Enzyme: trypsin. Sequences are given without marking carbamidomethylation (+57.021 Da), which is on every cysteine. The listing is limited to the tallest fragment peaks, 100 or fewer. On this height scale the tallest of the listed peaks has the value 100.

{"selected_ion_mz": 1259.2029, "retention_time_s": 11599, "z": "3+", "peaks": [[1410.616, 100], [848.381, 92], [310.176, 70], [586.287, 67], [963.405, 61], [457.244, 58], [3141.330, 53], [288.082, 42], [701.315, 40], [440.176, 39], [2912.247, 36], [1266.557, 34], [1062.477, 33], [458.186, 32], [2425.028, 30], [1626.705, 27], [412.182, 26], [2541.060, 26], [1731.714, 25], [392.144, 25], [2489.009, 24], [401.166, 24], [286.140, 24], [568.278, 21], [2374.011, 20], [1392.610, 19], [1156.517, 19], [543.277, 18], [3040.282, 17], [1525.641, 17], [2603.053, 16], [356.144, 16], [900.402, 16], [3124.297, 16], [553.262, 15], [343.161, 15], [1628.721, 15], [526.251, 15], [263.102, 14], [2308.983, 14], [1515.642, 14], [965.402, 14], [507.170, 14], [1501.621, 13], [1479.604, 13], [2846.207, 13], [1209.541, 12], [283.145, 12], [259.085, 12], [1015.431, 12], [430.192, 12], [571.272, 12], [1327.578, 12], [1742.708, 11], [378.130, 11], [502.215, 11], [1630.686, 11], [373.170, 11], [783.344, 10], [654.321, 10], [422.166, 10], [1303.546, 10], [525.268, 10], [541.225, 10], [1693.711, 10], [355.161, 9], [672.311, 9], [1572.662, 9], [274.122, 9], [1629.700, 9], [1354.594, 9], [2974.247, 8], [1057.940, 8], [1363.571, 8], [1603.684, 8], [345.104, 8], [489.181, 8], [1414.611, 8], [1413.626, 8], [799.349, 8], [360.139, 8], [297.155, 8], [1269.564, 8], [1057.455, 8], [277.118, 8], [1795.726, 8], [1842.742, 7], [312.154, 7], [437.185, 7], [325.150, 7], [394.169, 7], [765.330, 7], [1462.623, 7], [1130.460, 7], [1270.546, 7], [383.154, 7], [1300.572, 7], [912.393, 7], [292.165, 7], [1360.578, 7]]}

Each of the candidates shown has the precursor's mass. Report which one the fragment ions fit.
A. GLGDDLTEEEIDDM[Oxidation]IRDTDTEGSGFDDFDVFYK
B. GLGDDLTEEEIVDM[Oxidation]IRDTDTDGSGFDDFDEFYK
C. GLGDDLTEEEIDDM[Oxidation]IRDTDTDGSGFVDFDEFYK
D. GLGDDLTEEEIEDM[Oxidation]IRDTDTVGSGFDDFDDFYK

Selected: C, GLGDDLTEEEIDDM[Oxidation]IRDTDTDGSGFVDFDEFYK. A count of matched b and y ions gives 14 for A, 11 for B, 21 for C and 7 for D.

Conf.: 0.99
Ion assignments: 1410.616 is y_12; 848.381 is y_6; 310.176 is y_2; 586.287 is y_4; 963.405 is y_7; 457.244 is y_3; 3141.330 is y_27-CH4SO; 288.082 is int. GDD; 701.315 is y_5; 440.176 is b_5-H2O; 1266.557 is y_10; 1062.477 is y_8; 458.186 is b_5; 1626.705 is y_14; 392.144 is int. FDE; 2489.009 is y_21; 401.166 is int. LGDD; 286.140 is int. LGD; 568.278 is y_4-H2O; 2374.011 is y_20; 1392.610 is y_12-H2O; 543.277 is a_6; 3040.282 is y_26-CH4SO; 1525.641 is y_13; 553.262 is b_6-H2O; 343.161 is b_4; 263.102 is int. DF; 507.170 is int. DFDE; 1479.604 is y_25-NH3++; 2846.207 is y_24; 1209.541 is y_9; 430.192 is a_5; 571.272 is b_6; 378.130 is int. DFD; 783.344 is b_8-H2O; 654.321 is b_7-H2O; 672.311 is b_7; 489.181 is int. TEEE; 1414.611 is y_24-H2O++; 360.139 is int. TEE; 1269.564 is b_12-H2O; 1057.455 is y_18++; 277.118 is int. EF; 1842.742 is y_16; 325.150 is b_4-H2O; 912.393 is b_9-H2O; 292.165 is y_2-H2O